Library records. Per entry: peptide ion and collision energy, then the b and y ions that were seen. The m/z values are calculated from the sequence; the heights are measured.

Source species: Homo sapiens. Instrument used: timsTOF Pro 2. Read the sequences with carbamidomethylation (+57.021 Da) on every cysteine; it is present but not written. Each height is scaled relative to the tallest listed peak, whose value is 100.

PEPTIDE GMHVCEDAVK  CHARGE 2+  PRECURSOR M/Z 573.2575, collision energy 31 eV
326.128 [75] b3+
714.270 [100] b6+
721.319 [91] y6+
820.387 [50] y7+
829.297 [55] b7+
900.334 [47] b8+
957.446 [48] y8+
999.402 [50] b9+

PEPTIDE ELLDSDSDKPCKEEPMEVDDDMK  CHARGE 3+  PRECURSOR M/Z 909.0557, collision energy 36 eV
759.343 [45] b13++
813.328 [69] y13++
823.864 [100] b14++
851.345 [99] y7+
875.363 [50] b8+
1079.438 [34] y9+
1127.961 [13] y19++
1185.474 [61] y20++
1224.507 [77] b21++

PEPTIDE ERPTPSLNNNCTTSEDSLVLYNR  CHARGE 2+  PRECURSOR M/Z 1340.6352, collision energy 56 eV
452.225 [64] y3+
668.336 [73] b6+
777.462 [84] y6+
864.494 [67] y7+
979.521 [100] y8+
1296.643 [73] y11+